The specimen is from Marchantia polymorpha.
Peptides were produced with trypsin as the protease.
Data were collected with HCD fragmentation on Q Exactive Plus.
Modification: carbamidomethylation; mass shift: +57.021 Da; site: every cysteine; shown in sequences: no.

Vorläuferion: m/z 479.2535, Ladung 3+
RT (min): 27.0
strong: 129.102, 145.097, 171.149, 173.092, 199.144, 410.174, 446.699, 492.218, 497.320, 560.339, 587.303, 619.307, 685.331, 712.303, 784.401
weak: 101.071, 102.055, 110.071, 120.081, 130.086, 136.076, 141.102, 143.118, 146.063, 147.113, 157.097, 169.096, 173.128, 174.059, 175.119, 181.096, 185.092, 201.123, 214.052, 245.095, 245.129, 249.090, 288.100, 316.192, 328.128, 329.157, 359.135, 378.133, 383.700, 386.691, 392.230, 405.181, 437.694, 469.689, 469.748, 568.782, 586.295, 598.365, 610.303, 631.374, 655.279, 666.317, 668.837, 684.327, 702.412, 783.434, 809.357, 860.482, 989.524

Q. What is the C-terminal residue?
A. Lysine (K).

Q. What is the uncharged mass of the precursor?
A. Computed: 1434.739 Da. Method: (m/z − 1.00728) × 3.

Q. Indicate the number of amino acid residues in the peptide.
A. Residues: 14.

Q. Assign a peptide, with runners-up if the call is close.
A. VVTM[+15.9949]EGTAAGDKLK
Confidence: near certain

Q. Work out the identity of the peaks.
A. 147.11 = y1+ | 560.34 = y5+ | 631.37 = y6+ | 316.19 = y6++ | 702.41 = y7+ | 860.48 = y9+ | 989.52 = y10+ | 568.78 = y11++ | 619.31 = y12++ | 668.84 = y13++ | 199.14 = b2+ | 129.10 = y1-H2O+ | 130.09 = y1-NH3+ | 610.30 = y12-H2O++ | 171.15 = a2+ | 378.13 = internal TM[+15.9949]E | 102.06 = immonium E

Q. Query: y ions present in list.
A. y1, y5, y6, y7, y9, y10, y11, y12 and y13.

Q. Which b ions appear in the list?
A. b2.